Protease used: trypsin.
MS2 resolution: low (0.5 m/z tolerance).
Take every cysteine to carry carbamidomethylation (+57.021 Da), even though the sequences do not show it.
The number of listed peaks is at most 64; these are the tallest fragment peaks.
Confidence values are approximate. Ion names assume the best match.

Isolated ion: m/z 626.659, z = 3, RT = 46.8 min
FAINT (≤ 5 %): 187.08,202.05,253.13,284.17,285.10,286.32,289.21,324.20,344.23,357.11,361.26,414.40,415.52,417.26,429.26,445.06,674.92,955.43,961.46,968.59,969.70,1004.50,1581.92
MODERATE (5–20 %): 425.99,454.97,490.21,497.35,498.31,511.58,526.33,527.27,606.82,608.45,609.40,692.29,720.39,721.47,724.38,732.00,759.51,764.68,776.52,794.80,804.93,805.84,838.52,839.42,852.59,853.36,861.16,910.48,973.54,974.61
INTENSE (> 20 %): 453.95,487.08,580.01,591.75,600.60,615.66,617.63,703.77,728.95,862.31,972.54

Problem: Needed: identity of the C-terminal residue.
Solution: R (arginine).

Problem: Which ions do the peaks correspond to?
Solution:
y3 +SVR	361.26
y4 +E	490.21
y7^2 +IFR	453.95
y8^2 +D	511.58
y9^2 +H	580.01
y13^2	804.93
b3 +RIF	417.26
b6 +SSE	720.39
b7^2 +H	429.26
b8 +D	972.54
b8^2	487.08
b12^2	759.51
y6-NH3	776.52
y7-H2O^2	445.06
y8-NH3	1004.50
b7-H2O	839.42
b8-NH3	955.43
b14^2 or y14-H2O^2	852.59
b8 13C	973.54

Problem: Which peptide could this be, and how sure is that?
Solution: RIFSSEHDIFRESVR (near certain, 99%)

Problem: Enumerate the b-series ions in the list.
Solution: b3, b6, b7, b8 and b12.

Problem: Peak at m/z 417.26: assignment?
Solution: m/z 417.26 is assigned as b3, that is, the first 3 residues (RIF), charge 1+.